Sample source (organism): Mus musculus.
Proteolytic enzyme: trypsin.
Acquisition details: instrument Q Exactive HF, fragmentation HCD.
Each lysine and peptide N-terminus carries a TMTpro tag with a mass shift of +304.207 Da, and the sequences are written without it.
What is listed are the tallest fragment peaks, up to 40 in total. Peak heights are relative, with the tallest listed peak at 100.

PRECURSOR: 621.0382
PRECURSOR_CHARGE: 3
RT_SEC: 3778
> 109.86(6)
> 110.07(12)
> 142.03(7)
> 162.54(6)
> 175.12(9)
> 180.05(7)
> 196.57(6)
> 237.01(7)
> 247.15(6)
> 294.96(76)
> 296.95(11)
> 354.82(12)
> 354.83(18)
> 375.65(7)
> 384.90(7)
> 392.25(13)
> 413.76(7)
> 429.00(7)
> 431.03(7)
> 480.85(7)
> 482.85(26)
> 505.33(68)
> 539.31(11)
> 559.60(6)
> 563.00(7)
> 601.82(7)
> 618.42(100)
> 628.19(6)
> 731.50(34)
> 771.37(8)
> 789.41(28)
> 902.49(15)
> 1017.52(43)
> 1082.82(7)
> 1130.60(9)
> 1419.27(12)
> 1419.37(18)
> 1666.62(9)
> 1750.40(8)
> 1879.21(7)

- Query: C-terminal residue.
  Arginine [R].

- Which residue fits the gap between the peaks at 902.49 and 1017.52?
  The match is aspartate (D): gap 115.03, residue mass 115.03.

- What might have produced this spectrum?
  SLILLDLSYNHLR - confident

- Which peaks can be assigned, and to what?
  618.42 is b3, 505.33 is b2, 1017.52 is y8, 731.50 is b4, 789.41 is y6, 902.49 is y7, 392.25 is b1, 110.07 is imm H, 539.31 is y4, 1130.60 is y9, 175.12 is y1

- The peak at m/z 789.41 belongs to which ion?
  m/z 789.41 corresponds to y6, i.e. the last 6 residues (SYNHLR), charge 1+.